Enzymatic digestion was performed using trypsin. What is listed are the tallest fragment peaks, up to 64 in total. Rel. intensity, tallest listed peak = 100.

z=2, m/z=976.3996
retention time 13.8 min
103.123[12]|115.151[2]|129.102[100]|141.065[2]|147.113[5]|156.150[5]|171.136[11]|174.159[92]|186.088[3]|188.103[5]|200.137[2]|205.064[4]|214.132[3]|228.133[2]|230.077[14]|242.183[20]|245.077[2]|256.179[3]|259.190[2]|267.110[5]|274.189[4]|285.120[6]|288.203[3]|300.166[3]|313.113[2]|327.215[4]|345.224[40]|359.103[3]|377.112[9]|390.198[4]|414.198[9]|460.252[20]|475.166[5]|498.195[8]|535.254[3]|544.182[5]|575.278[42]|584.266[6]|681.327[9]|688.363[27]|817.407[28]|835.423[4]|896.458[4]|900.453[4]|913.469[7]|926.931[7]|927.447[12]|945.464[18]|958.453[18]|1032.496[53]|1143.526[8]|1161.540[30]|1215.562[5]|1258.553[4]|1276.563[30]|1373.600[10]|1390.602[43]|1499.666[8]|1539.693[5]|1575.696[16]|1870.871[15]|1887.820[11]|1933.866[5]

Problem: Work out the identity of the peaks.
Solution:
mz,ion
288.203,y2
345.224,y3
460.252,y4
575.278,y5
688.363,y6
817.407,y7
945.464,y8
1032.496,y9
1161.540,y10
1276.563,y11
1390.602,y12
1575.696,y14
230.077,b3
377.112,b4
327.215,y3-H2O
927.447,y8-H2O
1143.526,y10-H2O
1258.553,y11-H2O
313.113,b4-CH4SO
359.103,b4-H2O
498.195,b6-CH4SO
544.182,b6-H2O
186.088,internal GQ
205.064,internal GM(ox)
245.077,internal DE

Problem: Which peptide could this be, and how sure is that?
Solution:
1. GDGM(ox)GQNDESQEIDDGLR: very high, 99%

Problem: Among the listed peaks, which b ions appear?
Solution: b3 and b4.